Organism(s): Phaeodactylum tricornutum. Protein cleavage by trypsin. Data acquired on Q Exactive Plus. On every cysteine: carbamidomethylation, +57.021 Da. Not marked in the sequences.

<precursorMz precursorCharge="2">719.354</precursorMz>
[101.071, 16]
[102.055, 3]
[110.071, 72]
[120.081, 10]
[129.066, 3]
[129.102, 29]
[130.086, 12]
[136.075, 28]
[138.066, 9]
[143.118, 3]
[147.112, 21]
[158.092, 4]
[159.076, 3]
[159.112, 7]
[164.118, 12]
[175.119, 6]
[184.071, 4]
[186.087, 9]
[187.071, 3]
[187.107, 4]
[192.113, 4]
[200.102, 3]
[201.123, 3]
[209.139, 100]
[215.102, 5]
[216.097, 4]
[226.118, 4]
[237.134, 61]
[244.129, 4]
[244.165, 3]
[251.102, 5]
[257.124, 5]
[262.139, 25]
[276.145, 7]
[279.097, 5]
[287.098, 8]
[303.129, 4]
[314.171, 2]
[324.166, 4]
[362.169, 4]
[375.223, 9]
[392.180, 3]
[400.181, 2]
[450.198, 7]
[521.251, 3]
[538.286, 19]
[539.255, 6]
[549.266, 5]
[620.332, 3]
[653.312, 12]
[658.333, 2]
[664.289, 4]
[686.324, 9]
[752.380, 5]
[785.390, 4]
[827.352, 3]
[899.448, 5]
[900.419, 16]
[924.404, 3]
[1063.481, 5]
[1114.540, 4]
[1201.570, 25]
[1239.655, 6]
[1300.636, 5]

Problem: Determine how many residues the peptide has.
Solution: 12 residues in total.

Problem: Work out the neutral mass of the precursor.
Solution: 1436.693 Da. Working: subtract the proton mass 1.00728 from the m/z, then multiply by 2.

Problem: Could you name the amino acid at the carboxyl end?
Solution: Lysine, i.e. K.

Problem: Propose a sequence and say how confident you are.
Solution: HVSSQFVDYLDK
Conf.: near certain
Other candidates: none

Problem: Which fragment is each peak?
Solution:
Imm-Q 101.071
Imm-H 110.071
Imm-F 120.081
y1-H2O 129.102
y1-NH3 130.086
Imm-Y 136.075
y1 147.112
int(VS-CO) 159.112
int(VS) 187.107
a2 209.139
int(VD) 215.102
int(SQ) 216.097
b2 237.134
y2-H2O 244.129
int(DY-CO) 251.102
y2 262.139
int(DY) 279.097
int(SSQ) 303.129
b3 324.166
int(FVD) 362.169
y3 375.223
int(DYL) 392.180
int(SSQF) 450.198
y4 538.286
b5 539.255
y5 653.312
a6 658.333
b6 686.324
y6 752.380
b7 785.390
y7 899.448
b8 900.419
b9 1063.481
y9 1114.540
y10 1201.570
y11 1300.636

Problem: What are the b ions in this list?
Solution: b2, b3, b5, b6, b7, b8 and b9.

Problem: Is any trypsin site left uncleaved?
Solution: No, none.